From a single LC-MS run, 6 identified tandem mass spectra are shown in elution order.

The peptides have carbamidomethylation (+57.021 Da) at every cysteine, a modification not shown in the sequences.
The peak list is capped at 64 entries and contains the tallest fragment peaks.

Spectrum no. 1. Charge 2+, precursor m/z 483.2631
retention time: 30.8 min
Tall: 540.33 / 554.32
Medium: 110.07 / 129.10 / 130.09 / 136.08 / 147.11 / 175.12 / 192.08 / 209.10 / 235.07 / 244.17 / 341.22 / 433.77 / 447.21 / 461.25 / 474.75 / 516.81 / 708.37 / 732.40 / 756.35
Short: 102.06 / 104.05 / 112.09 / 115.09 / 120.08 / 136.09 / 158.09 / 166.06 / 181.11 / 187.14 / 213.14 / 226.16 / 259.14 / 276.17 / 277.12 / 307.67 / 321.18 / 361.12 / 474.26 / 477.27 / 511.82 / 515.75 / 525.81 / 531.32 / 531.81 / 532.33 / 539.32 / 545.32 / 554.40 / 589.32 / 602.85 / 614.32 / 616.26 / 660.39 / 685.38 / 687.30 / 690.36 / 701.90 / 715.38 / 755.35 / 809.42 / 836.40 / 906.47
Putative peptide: RTPSFTTR (prob. 0.90)
Molecular formula: C41H68N14O13; Explained intensity: 11%
Assigned peaks:
* 112.09 = imm R-NH3
* 120.08 = imm F
* 158.09 = y_1-NH3+
* 175.12 = y_1+
* 259.14 = y_2-NH3+
* 276.17 = y_2+
* 474.26 = parent-H2O++
* 474.75 = parent-NH3++
* 589.32 = b_5+
* 690.36 = b_6+
* 708.37 = y_6+
* 809.42 = y_7+
Further peaks fit a co-eluting peptide: KYCAEIAHGVSSK (3+, m/z 483.91): y_1+ 147.11, y_3+ 321.18, y_5+ 477.27, y_6+ 614.32, b_7+ 836.40

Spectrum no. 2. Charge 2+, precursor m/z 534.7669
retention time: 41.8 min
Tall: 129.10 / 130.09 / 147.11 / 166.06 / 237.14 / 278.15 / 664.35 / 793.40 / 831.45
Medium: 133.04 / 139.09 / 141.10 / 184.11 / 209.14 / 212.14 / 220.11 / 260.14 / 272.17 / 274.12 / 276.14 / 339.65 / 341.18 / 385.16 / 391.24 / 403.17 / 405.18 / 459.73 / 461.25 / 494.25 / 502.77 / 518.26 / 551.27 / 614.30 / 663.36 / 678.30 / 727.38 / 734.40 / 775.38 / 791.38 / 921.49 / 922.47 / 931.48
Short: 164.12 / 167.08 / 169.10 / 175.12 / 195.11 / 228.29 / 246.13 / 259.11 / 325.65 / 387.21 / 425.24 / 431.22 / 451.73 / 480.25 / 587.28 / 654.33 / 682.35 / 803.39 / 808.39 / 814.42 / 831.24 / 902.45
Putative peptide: M(+15.99)KELCIMK (prob. 0.99)
Molecular formula: C44H81N11O13S3; Explained intensity: 57%
Assigned peaks:
* 129.10 = y_1-H2O+
* 130.09 = y_1-NH3+
* 133.04 = imm C(cam)
* 147.11 = y_1+
* 212.14 = b_2-CH4SO+
* 259.11 = b_2-NH3+
* 260.14 = y_2-H2O+
* 276.14 = b_2+
* 278.15 = y_2+
* 339.65 = b_5++
* 341.18 = b_3-CH4SO+
* 385.16 = internal ELC-H2O
* 391.24 = y_3+
* 403.17 = internal ELC
* 405.18 = b_3+
* 461.25 = y_7++
* 502.77 = parent-CH4SO++
* 518.26 = b_4+
* 551.27 = y_4+
* 614.30 = b_5-CH4SO+
* 664.35 = y_5+
* 678.30 = b_5+
* 727.38 = b_6-CH4SO+
* 775.38 = y_6-H2O+
* 791.38 = b_6+
* 793.40 = y_6+
* 921.49 = y_7+

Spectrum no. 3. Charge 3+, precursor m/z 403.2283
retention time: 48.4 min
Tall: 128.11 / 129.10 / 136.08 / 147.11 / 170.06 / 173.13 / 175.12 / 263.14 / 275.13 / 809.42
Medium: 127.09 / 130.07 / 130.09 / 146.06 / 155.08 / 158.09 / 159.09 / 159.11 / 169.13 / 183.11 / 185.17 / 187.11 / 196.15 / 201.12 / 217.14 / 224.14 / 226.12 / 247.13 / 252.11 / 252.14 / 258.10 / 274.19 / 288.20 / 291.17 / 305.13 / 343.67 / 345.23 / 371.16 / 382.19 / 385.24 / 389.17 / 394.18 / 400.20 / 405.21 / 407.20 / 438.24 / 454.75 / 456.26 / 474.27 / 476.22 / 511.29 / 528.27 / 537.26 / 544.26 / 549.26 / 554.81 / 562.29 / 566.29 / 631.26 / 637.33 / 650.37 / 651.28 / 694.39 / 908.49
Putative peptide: VSLVDKQFGSK (prob. 0.99)
Molecular formula: C54H90N14O17; Explained intensity: 24%
Assigned peaks:
* 129.10 = y_1-H2O+
* 130.09 = y_1-NH3+
* 147.11 = y_1+
* 159.11 = a_2+
* 187.11 = b_2+
* 291.17 = y_3+
* 405.21 = y_7++
* 438.24 = y_4+
* 454.75 = y_8++
* 511.29 = y_9++
* 549.26 = y_5-NH3+
* 554.81 = y_10++
* 566.29 = y_5+
* 694.39 = y_6+
* 809.42 = y_7+
* 908.49 = y_8+

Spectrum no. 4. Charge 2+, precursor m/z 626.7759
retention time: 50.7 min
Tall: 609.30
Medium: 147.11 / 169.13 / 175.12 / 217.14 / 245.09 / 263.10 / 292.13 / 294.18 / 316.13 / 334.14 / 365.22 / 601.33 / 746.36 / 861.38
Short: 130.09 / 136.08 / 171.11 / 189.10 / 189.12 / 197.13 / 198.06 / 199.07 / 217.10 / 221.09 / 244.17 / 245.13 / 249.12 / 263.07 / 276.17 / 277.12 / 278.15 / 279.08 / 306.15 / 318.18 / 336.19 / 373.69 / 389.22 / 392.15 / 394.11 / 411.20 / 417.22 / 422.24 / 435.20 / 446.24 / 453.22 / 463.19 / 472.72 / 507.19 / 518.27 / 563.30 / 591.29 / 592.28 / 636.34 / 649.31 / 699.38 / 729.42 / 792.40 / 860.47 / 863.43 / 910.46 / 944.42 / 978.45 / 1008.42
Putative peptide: LMM(+15.99)DPMTGANR (prob. 0.99)
Molecular formula: C49H85N15O17S3; Explained intensity: 16%
Assigned peaks:
* 175.12 = y_1+
* 217.14 = a_2+
* 245.13 = b_2+
* 373.69 = y_7++
* 417.22 = y_4+
* 507.19 = b_4+
* 518.27 = y_5+
* 649.31 = y_6+
* 746.36 = y_7+
* 861.38 = y_8+
* 1008.42 = y_9+

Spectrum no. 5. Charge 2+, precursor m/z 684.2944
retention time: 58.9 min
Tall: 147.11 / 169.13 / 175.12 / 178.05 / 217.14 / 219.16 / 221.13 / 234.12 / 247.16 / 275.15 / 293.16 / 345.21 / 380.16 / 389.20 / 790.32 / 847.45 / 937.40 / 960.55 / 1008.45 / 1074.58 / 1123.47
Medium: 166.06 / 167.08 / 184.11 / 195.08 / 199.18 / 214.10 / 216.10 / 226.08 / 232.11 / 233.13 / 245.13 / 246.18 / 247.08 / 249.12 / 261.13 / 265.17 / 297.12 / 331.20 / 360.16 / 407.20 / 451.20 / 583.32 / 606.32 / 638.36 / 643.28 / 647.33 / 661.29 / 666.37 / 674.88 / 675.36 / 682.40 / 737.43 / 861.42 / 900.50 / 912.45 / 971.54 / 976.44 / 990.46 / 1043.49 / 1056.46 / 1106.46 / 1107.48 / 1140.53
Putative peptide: LMDAFEENENR (prob. 0.90)
Molecular formula: C56H86N16O22S; Explained intensity: 17%
Assigned peaks:
* 175.12 = y_1+
* 217.14 = a_2+
* 245.13 = b_2+
* 360.16 = b_3+
* 643.28 = y_5-H2O+
* 661.29 = y_5+
* 937.40 = y_7+
* 1008.45 = y_8+
* 1123.47 = y_9+

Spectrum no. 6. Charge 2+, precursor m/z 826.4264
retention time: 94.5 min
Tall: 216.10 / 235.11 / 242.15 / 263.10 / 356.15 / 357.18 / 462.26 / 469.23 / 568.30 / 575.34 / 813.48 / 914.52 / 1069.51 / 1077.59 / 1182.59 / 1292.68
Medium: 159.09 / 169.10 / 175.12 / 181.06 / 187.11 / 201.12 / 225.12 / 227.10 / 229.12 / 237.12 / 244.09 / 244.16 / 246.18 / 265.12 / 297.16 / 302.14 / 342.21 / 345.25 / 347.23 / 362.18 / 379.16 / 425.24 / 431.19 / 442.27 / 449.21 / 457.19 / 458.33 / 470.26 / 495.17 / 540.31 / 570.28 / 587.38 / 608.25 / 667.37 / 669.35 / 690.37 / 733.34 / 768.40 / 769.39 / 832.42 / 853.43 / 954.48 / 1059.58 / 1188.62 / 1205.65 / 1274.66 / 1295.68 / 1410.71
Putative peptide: IQDLIDTYDIDSLK (prob. 0.99)
Molecular formula: C73H118N16O27; Explained intensity: 34%
Assigned peaks:
* 225.12 = b_2-NH3+
* 242.15 = b_2+
* 342.21 = internal DLI
* 347.23 = y_3+
* 357.18 = b_3+
* 442.27 = a_4+
* 462.26 = y_4+
* 469.23 = y_8-NH3++
* 470.26 = b_4+
* 495.17 = internal DTYD
* 575.34 = y_5+
* 690.37 = y_6+
* 853.43 = y_7+
* 954.48 = y_8+
* 1069.51 = y_9+
* 1182.59 = y_10+
* 1295.68 = y_11+
* 1410.71 = y_12+

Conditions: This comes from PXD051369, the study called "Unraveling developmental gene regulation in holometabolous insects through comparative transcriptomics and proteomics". Sample origin: Bombyx mori. Recorded for this sample: material: whole animal; time: pupa, day 3 post-pupation; stage: pupa. Proteolysis was carried out with trypsin. Acquisition: HCD on Orbitrap Exploris 480.